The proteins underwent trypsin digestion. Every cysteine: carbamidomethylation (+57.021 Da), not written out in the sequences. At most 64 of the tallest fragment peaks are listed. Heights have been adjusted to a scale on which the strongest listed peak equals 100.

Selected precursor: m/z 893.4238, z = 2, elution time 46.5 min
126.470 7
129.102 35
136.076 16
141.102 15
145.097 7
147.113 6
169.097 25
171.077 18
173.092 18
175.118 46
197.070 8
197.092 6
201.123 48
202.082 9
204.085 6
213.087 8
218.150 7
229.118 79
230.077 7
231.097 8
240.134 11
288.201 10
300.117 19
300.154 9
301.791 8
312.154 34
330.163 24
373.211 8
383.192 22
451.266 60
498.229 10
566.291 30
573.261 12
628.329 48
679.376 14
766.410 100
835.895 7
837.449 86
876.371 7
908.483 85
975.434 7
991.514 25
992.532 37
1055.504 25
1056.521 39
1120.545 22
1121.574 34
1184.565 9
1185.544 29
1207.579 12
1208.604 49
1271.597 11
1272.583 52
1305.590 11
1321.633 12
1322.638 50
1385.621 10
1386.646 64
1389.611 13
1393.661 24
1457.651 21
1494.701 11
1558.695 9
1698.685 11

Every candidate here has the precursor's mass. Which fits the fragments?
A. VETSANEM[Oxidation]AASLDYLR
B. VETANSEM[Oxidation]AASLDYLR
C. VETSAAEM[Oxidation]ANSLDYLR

VETANSEM[Oxidation]AASLDYLR, candidate B. Number of matched b and y ions: 12 for A, 14 for B and 8 for C.

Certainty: 0.99
Fragment ions:
  136.076 imm Y
  145.097 int(TA-CO)
  173.092 int(TA)
  175.118 y1+
  201.123 a2+
  202.082 int(NS)
  213.087 int(ET-H2O)
  229.118 b2+
  231.097 int(ET)
  288.201 y2+
  312.154 b3-H2O+
  330.163 b3+
  383.192 b4-H2O+
  451.266 y3+
  498.229 b5-NH3+
  566.291 y4+
  679.376 y5+
  766.410 y6+
  837.449 y7+
  908.483 y8+
  991.514 y9-CH4SO+
  1055.504 y9+
  1184.565 y10+
  1271.597 y11+
  1321.633 y12-CH4SO+
  1385.621 y12+